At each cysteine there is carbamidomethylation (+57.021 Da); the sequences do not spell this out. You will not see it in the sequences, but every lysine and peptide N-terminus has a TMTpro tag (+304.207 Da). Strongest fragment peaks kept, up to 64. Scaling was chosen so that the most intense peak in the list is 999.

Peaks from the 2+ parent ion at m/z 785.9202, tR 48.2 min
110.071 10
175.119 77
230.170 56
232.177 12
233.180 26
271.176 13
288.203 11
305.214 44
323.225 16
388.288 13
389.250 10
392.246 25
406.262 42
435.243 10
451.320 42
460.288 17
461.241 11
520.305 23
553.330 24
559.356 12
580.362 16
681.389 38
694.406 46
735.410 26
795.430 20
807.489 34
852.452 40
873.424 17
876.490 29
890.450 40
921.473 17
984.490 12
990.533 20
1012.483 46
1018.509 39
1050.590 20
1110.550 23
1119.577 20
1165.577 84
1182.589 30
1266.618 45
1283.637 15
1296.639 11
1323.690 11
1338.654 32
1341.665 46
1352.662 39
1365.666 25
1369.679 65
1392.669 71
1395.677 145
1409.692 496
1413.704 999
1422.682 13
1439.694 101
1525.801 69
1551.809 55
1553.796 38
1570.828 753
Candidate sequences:
* TFQNGCVATLR: 99%
Modifications: only the fixed ones; Elemental formula: C61[13C]7H112N18[15N]2O20S; Matched intensity: 35%; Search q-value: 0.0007; Neutral mass: 1569.826 Da
Peak annotations: 175.119 y1; 271.176 y2-NH3; 288.203 y2; 305.214 intact tag; 389.250 y3; 406.262 b1; 460.288 y4; 553.330 b2; 559.356 y5; 681.389 b3; 795.430 b4; 852.452 b5; 873.424 y8-NH3; 890.450 y8; 984.490 a6; 1012.483 b6; 1018.509 y9; 1165.577 y10; 1182.589 b8; 1266.618 b9-NH3; 1283.637 b9; 1570.828 parent

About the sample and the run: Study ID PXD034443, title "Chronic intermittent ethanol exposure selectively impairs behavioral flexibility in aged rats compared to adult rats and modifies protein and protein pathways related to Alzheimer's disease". The material is from Rattus norvegicus. Protease used: trypsin. MS/MS acquired on Q Exactive HF.